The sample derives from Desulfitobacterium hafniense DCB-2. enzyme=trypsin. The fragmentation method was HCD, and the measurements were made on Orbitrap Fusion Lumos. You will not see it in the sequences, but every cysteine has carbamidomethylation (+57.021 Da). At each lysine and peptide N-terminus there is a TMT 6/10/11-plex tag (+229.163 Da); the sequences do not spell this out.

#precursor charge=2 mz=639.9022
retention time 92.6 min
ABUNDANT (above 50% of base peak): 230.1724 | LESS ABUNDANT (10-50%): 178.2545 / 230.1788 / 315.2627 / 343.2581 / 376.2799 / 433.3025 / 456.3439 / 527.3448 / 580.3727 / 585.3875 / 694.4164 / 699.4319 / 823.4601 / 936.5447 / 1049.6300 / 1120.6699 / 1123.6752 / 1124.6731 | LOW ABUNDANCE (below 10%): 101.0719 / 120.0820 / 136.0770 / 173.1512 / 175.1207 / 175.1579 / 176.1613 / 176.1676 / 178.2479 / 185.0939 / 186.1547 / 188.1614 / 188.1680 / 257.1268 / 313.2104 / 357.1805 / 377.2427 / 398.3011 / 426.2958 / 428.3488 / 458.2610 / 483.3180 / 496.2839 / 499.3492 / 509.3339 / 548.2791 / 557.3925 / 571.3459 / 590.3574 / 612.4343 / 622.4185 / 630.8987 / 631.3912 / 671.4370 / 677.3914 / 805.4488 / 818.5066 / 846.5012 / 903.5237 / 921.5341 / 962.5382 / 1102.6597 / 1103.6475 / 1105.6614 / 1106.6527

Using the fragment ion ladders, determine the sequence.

The precursor m/z of 639.9022 at charge 2+ translates to a neutral mass of 1277.790 Da.

In the y series, reading runs from the C-terminus and begins at water plus a proton (19.018):
y1 376.2799: +357.2621 = K(+229.16)
y2 433.3025: +57.0226 = G
y3 580.3727: +147.0702 = F
y4 694.4164: +114.0437 = N
y5 823.4601: +129.0437 = E
y6 936.5447: +113.0846 = L/I
Last y ion to whole peptide (MH+): 342.25 = L/I with the terminal +229.16

From a start of one proton (1.007), the b ions read from the N-terminal end:
b1 343.2581: +342.2508 = L/I with the terminal +229.16
b2 456.3439: +113.0858 = L/I
b3 585.3875: +129.0436 = E
b4 699.4319: +114.0444 = N
b5 846.5012: +147.0693 = F
b6 903.5237: +57.0225 = G
Final b -> MH+ less water: 357.26 = K(+229.16)

We match the spectrum to LLENFGK, calculated mass 1277.775 Da. Telling L from I takes more than these masses.

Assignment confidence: 99%
Ion assignments:
120.0820,immonium F
230.1724,tag ion
315.2627,a1
343.2581,b1
357.1805,internal-LEN
376.2799,y1
428.3488,a2
433.3025,y2
456.3439,b2
557.3925,a3
580.3727,y3
585.3875,b3
630.8987,precursor-H2O++
631.3912,precursor-NH3++
671.4370,a4
677.3914,y4-NH3
694.4164,y4
699.4319,b4
805.4488,y5-H2O
818.5066,a5
823.4601,y5
846.5012,b5
903.5237,b6
936.5447,y6